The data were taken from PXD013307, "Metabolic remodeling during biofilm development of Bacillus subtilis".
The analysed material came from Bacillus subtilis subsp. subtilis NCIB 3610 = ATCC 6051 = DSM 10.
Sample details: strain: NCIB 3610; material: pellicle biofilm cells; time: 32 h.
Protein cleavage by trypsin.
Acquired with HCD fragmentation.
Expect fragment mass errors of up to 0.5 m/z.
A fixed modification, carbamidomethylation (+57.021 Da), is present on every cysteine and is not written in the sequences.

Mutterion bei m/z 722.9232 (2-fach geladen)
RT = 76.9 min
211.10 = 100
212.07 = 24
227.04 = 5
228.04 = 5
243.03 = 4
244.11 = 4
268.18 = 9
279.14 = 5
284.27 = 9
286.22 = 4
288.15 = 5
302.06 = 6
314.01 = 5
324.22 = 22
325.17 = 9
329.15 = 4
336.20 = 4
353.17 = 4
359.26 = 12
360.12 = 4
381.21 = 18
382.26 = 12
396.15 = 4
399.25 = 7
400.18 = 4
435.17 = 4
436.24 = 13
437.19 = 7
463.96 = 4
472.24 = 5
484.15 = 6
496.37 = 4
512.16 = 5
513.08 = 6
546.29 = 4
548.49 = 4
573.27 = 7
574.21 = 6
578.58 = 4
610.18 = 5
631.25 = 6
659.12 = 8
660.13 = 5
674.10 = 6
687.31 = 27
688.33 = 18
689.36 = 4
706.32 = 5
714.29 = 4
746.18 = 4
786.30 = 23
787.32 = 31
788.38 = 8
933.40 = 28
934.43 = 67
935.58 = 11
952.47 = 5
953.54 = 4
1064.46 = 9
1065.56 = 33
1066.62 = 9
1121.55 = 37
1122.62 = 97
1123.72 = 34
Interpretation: PILGMFVNTLALR
Estimated confidence: 98%
PTMs: none
Chemical formula: C67H113N17O16S
Monoisotopic mass: 1443.8272 Da
Share of listed intensity explained: 37%
Bonds covered: 10 of 12
Observed mass: 1443.832 Da
Cleavage: one end was not made by the enzyme
Residues whose order the peaks leave open: P1-I2, L12-R13
Ions assigned: 288.15 -> y2, 359.26 -> y3, 472.24 -> y4, 573.27 -> y5, 687.31 -> y6, 786.30 -> y7, 933.40 -> y8, 1064.46 -> y9, 1121.55 -> y10, 211.10 -> b2, 324.22 -> b3, 381.21 -> b4, 512.16 -> b5, 353.17 -> a4, 484.15 -> a5, 631.25 -> a6